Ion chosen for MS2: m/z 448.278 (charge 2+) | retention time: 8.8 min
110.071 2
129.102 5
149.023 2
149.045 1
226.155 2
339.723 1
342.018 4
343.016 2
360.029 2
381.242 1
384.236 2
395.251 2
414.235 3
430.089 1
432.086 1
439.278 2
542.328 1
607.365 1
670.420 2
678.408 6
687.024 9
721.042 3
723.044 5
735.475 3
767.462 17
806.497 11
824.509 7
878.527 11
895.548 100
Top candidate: KPRKPAGAA, almost certain
Mods: none; Calculated monoisotopic mass: 894.5399 Da; Matched intensity: 66%; Backbone bonds with an ion: 5 of 8; Protein match: Histone H1.3 (H1-3, P16402); Location: 128-136; Organism: Homo sapiens; Precursor neutral mass: 894.541 Da
Fragment assignments: 226.155 = b2+, 339.723 = b6++, 384.236 = y8++, 439.278 = parent-H2O++, 735.475 = b7+, 767.462 = y8+, 806.497 = b8+, 895.548 = parent+

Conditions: Organism(s): Homo sapiens. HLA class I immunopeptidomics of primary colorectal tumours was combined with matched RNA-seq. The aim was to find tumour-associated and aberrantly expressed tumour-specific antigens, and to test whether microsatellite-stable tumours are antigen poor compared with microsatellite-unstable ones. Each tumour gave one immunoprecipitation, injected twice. Recorded for this sample: material: primary tumor tissue (colon); clinical group: colorectal adenocarcinoma; extract: HLA class I peptides (W6/32 immunoprecipitation). Undigested sample; no protease applied. Spectra were acquired on Orbitrap Ascend.